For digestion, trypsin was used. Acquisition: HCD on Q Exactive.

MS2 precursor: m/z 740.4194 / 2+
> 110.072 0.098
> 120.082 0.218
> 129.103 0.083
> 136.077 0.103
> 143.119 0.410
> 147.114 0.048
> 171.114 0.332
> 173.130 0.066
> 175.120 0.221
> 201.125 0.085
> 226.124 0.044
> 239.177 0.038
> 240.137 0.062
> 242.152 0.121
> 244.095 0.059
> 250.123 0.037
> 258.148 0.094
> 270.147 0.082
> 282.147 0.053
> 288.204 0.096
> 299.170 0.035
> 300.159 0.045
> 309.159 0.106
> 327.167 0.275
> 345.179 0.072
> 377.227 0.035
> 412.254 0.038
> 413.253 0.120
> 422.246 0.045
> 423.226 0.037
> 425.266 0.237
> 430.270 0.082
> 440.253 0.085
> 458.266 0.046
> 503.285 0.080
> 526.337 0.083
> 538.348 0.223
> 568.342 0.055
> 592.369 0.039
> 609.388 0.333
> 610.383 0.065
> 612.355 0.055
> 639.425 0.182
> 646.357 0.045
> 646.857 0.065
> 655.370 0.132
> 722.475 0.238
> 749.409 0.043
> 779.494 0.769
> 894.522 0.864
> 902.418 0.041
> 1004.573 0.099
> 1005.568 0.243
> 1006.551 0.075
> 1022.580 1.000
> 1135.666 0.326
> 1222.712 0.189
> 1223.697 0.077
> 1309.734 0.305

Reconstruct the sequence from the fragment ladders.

In neutral form, the 2+ precursor at m/z 740.4194 has a mass of 1478.824 Da.

The y ladder begins at 19.018 (water plus a proton) and is read from the C-terminus:
y1 175.120: +156.102 = R
y2 288.204: +113.084 = L/I
y3 425.266: +137.062 = H
y4 538.348: +113.082 = L/I
y5 609.388: +71.040 = A
y6 722.475: +113.087 = L/I
y7 779.494: +57.019 = G
y8 894.522: +115.028 = D
y9 1022.580: +128.058 = Q
y10 1135.666: +113.086 = L/I
y11 1222.712: +87.046 = S
y12 1309.734: +87.022 = S
Spacing between the final y ion and MH+: 170.10 = maybe A + V, or G + L/I; order not shown

b series | from N-terminus | start H+ (1.007):
b2 171.114: +170.107 = maybe A + V, or G + L/I; order not shown
b3 258.148: +87.034 = S
b4 345.179: +87.031 = S
b5 458.266: +113.087 = L/I

So far the sequence reads <170.107>SSLQDGLALHLR, with masses in place of the unread parts. I and L are not distinguished.

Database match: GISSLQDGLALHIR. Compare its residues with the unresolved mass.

The gap of 170.107 is GI, calculated 170.106.
The peptide's calculated mass is 1478.821 Da.

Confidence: confident
Peak labels: H immonium at 110.072 | a_2 at 143.119 | b_2 at 171.114 | int IS-CO at 173.130 | y_1 at 175.120 | int IS at 201.125 | b_3-H2O at 240.137 | int LQ at 242.152 | int QD at 244.095 | b_3 at 258.148 | y_2 at 288.204 | b_4-H2O at 327.167 | b_4 at 345.179 | y_3 at 425.266 | a_5 at 430.270 | b_5-H2O at 440.253 | b_5 at 458.266 | y_9-NH3++ at 503.285 | y_4 at 538.348 | y_10++ at 568.342 | y_5-NH3 at 592.369 | y_5 at 609.388 | y_12-H2O++ at 646.357 | y_12-NH3++ at 646.857 | y_12++ at 655.370 | y_6 at 722.475 | y_7 at 779.494 | y_8 at 894.522 | y_9-H2O at 1004.573 | y_9-NH3 at 1005.568 | y_9 at 1022.580 | y_10 at 1135.666 | y_11 at 1222.712 | y_12 at 1309.734